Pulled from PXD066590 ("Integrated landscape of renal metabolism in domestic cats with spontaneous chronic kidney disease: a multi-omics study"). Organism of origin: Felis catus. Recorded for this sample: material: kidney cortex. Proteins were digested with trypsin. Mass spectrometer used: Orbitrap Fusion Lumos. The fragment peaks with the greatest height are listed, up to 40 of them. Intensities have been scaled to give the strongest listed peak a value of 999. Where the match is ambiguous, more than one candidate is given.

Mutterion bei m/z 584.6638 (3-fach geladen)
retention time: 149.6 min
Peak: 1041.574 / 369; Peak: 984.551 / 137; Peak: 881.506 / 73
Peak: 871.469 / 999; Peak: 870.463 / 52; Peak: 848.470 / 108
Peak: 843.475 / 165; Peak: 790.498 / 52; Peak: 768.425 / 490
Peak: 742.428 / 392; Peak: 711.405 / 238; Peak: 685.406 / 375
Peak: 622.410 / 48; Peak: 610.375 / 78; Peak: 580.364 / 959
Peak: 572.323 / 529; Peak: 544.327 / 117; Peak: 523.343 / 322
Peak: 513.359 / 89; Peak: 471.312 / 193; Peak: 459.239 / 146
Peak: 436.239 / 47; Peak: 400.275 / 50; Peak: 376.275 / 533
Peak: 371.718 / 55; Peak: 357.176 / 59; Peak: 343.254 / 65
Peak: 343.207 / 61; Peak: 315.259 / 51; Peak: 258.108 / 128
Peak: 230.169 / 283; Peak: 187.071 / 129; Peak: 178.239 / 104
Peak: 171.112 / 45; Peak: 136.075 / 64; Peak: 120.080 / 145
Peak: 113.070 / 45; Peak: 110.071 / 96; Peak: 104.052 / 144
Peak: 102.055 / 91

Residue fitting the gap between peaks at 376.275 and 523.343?
Gap of 147.068 observed, consistent with residue mass 147.068 for phenylalanine (F).

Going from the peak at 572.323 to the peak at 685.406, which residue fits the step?
The peaks are 113.083 apart, matching leucine or isoleucine (L/I) with residue mass 113.084.

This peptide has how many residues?
Length: 12 residues.

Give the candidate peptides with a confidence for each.
(tmt)-DNLLGELGMGFK(tmt)
Posterior probability: 99%
Other possibilities: nothing close

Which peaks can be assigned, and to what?
102.055: E immonium | 104.052: M immonium | 120.080: F immonium | 171.112: internal LG | 187.071: internal GE | 230.169: whole tag | 357.176: internal GELG | 376.275: y1 | 459.239: b2 | 523.343: y2 | 544.327: a3 | 572.323: b3 | 580.364: y3 | 685.406: b4 | 711.405: y4 | 742.428: b5 | 768.425: y5 | 843.475: a6 | 871.469: b6 | 881.506: y6 | 984.551: b7 | 1041.574: b8

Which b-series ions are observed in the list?
b2, b3, b4, b5, b6, b7 and b8.

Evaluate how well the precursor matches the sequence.
From the calculated m/z, 584.6637, an error of +0.1 ppm follows.